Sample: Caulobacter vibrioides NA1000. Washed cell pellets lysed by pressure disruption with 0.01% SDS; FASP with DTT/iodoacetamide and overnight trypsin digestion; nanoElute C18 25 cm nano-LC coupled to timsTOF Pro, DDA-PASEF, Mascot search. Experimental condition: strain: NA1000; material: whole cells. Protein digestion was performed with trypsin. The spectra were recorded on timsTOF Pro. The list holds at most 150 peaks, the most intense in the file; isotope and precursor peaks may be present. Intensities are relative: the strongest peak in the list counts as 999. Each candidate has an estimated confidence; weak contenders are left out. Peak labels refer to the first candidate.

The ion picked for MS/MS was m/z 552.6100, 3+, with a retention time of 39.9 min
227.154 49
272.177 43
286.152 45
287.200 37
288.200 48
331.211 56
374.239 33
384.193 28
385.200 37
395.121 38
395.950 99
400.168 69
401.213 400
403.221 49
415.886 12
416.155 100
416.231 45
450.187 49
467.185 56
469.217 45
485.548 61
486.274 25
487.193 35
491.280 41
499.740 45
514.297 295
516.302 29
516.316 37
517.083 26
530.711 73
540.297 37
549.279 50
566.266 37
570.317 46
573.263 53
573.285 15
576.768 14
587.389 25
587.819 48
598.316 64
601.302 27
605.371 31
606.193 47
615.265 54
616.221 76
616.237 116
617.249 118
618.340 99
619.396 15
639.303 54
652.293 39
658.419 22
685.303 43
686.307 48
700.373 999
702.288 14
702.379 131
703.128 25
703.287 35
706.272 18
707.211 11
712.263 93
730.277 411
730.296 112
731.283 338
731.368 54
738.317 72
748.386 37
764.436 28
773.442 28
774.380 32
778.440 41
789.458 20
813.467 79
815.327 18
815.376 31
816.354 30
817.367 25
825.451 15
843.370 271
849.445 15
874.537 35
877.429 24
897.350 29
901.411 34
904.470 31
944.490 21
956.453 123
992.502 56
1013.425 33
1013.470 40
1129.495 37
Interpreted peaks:
401.213,y3 +PER
514.297,y4 +L
700.373,y5 +W
813.467,y6 +I
416.155,b3 +DYH
487.193,b4 +A
616.237,b5 +E
730.277,b6 +N
843.370,b7 +L
956.453,b8 +I
286.152,y2-H2O
712.263,b6-H2O
731.283,b6 isotope
Best candidate: DYHAENLIWLPER
P(correct): 99%
Formula: C76H110N20O22
Monoisotopic mass: 1654.8104 Da
Error: -1.3 ppm
Matched intensity: 50%
Backbone bonds with an ion: 8 of 12
Neutral mass: 1654.808 Da